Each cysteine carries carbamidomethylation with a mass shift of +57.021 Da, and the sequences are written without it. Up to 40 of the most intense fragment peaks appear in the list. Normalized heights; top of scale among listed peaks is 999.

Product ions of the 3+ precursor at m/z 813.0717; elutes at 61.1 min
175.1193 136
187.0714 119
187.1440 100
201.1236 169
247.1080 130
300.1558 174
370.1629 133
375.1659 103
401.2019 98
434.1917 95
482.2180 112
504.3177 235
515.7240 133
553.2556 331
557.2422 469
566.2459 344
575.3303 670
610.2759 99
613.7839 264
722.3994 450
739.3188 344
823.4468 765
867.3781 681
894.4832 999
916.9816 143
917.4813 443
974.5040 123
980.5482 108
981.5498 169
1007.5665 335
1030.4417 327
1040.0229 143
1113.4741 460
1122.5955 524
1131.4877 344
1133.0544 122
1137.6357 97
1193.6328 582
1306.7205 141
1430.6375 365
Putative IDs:
  HACLAGEQYTIADIATFPW[Trp->Kynurenin]LR (prob. 0.85)
  other (prob. 0.15)
Formula: C110H165N29O32S; Precursor mass error: +1.5 ppm; Bond coverage: 15 of 20; From protein: Glutathione S-transferase (H16_A1090, Q0KCP0); Position in protein: 150-170; Measured neutral mass: 2436.193 Da; Residues the ladder does not order: H1-L4, P18-L20
What each peak is: y1 = 175.1193, int. GE = 187.0714, int. IAD = 300.1558, b7 2+ = 370.1629, int. TIAD = 401.2019, b8 2+ = 434.1917, b4 = 482.2180, b9 2+ = 515.7240, b5 = 553.2556, b10-H2O 2+ = 557.2422, b10 2+ = 566.2459, y4 = 575.3303, b6 = 610.2759, b11-H2O 2+ = 613.7839, y5 = 722.3994, b7 = 739.3188, y6 = 823.4468, b8 = 867.3781, y7 = 894.4832, y8 = 1007.5665, b9 = 1030.4417, b10-H2O = 1113.4741, y9 = 1122.5955, b10 = 1131.4877, y10 = 1193.6328, y11 = 1306.7205, b13 = 1430.6375

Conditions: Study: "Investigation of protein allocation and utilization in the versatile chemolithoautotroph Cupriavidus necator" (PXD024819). Organism(s): Cupriavidus necator H16. The sample: strain: H16 (DSM 428); genome: GCA_000009285.2; material: whole cells; setting: chemostat steady state; medium: minimal medium, ammonium limitation (fructose carbon source); dilution rate: 0.25 per hour. Digestion: trypsin. Measured on Q Exactive HF (HCD).